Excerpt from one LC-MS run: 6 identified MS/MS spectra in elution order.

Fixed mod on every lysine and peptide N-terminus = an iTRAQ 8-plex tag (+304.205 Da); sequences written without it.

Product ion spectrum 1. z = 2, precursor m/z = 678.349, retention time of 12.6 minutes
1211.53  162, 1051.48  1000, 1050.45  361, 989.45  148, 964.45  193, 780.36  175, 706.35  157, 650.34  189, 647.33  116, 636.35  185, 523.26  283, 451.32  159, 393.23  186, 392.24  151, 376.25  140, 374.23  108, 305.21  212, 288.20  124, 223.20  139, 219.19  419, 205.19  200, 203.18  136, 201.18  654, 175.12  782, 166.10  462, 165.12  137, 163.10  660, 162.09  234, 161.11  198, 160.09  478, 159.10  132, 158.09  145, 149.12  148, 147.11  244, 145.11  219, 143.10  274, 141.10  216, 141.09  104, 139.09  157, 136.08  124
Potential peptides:
  SGSNPSEAFR, probability 0.90
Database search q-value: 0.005
Assignments: 158.09 y1-NH3, 175.12 y1, 392.24 b1, 393.23 y3, 650.34 b4, 706.35 y6, 964.45 y9

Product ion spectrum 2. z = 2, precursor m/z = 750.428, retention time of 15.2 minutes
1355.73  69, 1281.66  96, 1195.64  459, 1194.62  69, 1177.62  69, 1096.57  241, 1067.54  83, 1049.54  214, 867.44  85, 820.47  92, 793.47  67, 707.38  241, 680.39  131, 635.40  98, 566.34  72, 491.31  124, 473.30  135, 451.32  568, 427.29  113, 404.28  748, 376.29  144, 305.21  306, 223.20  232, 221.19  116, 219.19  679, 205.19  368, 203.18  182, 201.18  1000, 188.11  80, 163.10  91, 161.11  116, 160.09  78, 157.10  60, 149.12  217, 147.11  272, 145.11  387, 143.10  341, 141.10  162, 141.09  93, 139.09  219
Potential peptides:
  VSSEINDK, probability 0.99
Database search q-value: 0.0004
Assignments: 305.21 cleaved tag, 376.29 a1, 404.28 b1, 451.32 y1, 473.30 b2-H2O, 491.31 b2, 566.34 y2, 680.39 y3, 707.38 b4, 793.47 y4, 820.47 b5, 1049.54 b7, 1096.57 y7

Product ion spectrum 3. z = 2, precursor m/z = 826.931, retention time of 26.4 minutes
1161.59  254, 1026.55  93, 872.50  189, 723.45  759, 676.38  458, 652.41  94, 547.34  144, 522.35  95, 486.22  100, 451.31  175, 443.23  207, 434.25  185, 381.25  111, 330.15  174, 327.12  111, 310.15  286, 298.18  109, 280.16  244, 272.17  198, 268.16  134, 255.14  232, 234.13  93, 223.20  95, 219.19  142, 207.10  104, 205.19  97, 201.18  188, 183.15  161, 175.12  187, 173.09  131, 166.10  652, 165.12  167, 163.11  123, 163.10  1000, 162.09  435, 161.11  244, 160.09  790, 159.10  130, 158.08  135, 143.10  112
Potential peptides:
  EIEPVSSDITATS, probability 0.90
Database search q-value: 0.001
Assignments: 207.10 y2, 434.25 b1, 547.34 b2, 676.38 b3, 872.50 b5, 1161.59 b8

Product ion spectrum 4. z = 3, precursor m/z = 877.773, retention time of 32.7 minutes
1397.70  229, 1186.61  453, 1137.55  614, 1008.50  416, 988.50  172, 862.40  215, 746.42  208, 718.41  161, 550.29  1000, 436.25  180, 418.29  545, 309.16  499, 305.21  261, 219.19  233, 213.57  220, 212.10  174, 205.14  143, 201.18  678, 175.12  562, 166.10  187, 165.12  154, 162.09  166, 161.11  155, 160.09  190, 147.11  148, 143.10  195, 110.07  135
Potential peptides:
  MNPVFDEPPNPTNVEETLQR, probability 0.90
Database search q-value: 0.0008
Assignments: 175.12 y1, 212.10 internal NP, 305.21 cleaved tag, 309.16 internal PPN, 436.25 b1, 550.29 b2, 746.42 b4, 988.50 y8, 1008.50 b6, 1137.55 b7, 1186.61 y10, 1397.70 y12

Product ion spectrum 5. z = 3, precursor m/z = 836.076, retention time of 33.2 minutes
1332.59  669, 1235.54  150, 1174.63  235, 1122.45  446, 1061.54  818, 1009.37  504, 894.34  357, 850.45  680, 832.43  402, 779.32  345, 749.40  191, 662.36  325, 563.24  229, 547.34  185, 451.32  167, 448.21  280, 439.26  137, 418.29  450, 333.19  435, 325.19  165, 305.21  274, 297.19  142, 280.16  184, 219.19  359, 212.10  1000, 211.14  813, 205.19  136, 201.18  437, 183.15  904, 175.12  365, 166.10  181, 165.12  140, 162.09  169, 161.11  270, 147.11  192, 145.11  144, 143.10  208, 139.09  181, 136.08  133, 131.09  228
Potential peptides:
  IEDSTPNIPLIDDTDDDSAR, probability 0.99
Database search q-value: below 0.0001
Assignments: 175.12 y1, 183.15 internal IP-CO, 211.14 internal IP, 212.10 internal PN, 325.19 internal PNI, 333.19 y3, 418.29 b1, 439.26 internal PLID, 448.21 y4, 547.34 b2, 563.24 y5, 662.36 b3, 749.40 b4, 779.32 y7, 832.43 b5-H2O, 850.45 b5, 894.34 y8, 1009.37 y9, 1061.54 b7, 1122.45 y10, 1174.63 b8, 1235.54 y11, 1332.59 y12

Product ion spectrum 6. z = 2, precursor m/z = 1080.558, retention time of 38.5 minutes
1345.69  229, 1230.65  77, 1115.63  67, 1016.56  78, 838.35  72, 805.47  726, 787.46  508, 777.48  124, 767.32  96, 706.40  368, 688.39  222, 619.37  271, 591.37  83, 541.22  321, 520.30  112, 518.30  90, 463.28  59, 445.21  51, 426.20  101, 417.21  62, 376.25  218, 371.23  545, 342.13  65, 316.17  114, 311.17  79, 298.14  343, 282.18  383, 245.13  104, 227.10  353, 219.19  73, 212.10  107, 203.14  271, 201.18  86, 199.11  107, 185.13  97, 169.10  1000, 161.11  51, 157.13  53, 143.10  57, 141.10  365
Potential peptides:
  ASGVSVPNVDDPEAFPALA, probability 0.99
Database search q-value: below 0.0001
Assignments: 141.10 internal PA-CO, 169.10 internal PA, 185.13 y2-H2O, 199.11 internal PE-CO, 203.14 y2, 212.10 internal PN, 227.10 internal PE, 245.13 internal FP, 282.18 internal PAL, 298.14 internal PEA, 311.17 internal VPN, 316.17 internal AFP, 342.13 internal DPE, 371.23 y4, 376.25 b1, 426.20 internal PNVD, 445.21 internal PEAF, 463.28 b2, 518.30 y5, 520.30 b3, 541.22 internal PNVDD, 591.37 a4, 619.37 b4, 688.39 b5-H2O, 706.40 b5, 777.48 a6, 787.46 b6-H2O, 805.47 b6, 1016.56 b8, 1115.63 b9, 1230.65 b10, 1345.69 b11

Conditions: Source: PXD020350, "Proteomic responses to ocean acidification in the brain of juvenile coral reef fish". Taxonomy: Acanthochromis polyacanthus. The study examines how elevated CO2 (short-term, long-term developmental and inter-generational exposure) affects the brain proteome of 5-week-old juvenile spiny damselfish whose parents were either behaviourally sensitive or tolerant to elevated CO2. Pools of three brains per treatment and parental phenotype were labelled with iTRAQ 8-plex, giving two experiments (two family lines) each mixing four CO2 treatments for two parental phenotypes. Proteolysis was carried out with trypsin. The measurements were made on Q Exactive HF.